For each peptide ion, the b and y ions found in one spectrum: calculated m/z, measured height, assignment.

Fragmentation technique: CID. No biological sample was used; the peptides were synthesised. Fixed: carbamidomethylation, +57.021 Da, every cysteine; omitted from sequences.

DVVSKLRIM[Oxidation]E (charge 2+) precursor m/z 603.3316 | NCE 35
215.1026 29 b2+
314.1711 19 b3+
321.6947 5 b6++
401.2031 17 b4+
403.2336 17 y6++
446.7497 60 y7++
456.2873 2 b8++
496.2839 86 y8++
529.2980 12 b5+
529.8050 5 b9++
545.8181 69 y9++
564.2810 69 y4+
642.3821 19 b6+
677.3651 100 y5+
805.4600 33 y6+
892.4921 67 y7+
991.5605 14 y8+

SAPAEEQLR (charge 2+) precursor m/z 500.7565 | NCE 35
421.7220 100 y7++
545.3042 1 y4+
674.3468 1 y5+
842.4366 4 y7+

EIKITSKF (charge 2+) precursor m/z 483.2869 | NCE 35
166.0863 46 y1+
242.6601 3 b4++
243.1339 7 b2+
294.1812 19 y2+
336.7000 2 b6++
362.2236 32 y6++
371.2289 5 b3+
381.2133 32 y3+
400.7475 51 b7++
418.7657 100 y7++
585.3607 4 b5+
595.3450 49 y5+
672.3926 5 b6+
723.4399 34 y6+
800.4876 45 b7+